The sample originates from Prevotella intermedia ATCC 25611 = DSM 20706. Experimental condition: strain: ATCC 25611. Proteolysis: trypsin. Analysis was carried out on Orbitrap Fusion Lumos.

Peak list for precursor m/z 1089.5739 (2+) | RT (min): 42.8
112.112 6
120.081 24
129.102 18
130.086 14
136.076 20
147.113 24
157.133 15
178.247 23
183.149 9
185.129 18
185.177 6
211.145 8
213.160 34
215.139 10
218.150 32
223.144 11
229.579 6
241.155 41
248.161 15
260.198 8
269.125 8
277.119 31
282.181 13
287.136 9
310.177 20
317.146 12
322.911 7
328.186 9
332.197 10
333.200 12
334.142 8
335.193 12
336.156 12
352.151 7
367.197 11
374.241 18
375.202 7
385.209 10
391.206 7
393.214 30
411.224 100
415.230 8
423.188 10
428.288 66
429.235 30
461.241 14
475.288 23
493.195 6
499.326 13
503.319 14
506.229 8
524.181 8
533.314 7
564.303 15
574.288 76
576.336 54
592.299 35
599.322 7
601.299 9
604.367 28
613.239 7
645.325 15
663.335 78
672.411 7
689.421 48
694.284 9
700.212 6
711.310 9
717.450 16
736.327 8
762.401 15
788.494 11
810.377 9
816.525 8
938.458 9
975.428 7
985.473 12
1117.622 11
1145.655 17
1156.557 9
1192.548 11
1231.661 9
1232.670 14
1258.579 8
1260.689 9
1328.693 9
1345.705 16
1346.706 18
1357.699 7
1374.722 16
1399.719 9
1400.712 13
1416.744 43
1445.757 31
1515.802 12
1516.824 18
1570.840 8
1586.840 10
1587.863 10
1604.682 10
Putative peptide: [Delta:H(2)C(2)]-LTSTYAVANNGGNTVITTNLK
Confidence: high
Lower-ranked matches: none
Modified residues: an acetaldehyde adduct on the N-terminus
Monoisotopic mass: 2177.1328 Da
Precursor mass error: +0.2 ppm
Intensity explained: 54%
Backbone bonds with an ion: 16 of 20
Neutral mass: 2177.133 Da
Residues whose order the peaks leave open: L1-T2, G11-T14
Fragment assignments: 147.113 y1+, 260.198 y2+, 374.241 y3+, 475.288 y4+, 576.336 y5+, 689.421 y6+, 788.494 y7+, 1117.622 y11+, 1231.661 y12+, 1345.705 y13+, 1416.744 y14+, 1515.802 y15+, 1586.840 y16+, 241.155 b2+, 328.186 b3+, 429.235 b4+, 592.299 b5+, 663.335 b6+, 762.401 b7+, 129.102 y1-H2O+, 130.086 y1-NH3+, 1328.693 y13-NH3+, 1399.719 y14-NH3+, 223.144 b2-H2O+, 310.177 b3-H2O+, 411.224 b4-H2O+, 574.288 b5-H2O+, 645.325 b6-H2O+, 112.112 a1+, 213.160 a2+, 564.303 a5+, 215.139 int(IT), 317.146 int(TTN), 334.142 int(STY-H2O), 336.156 int(TYA), 352.151 int(STY), 423.188 int(STYA), 136.076 imm Y, 1346.706 y13+ 13C, 1400.712 y14-NH3+ 13C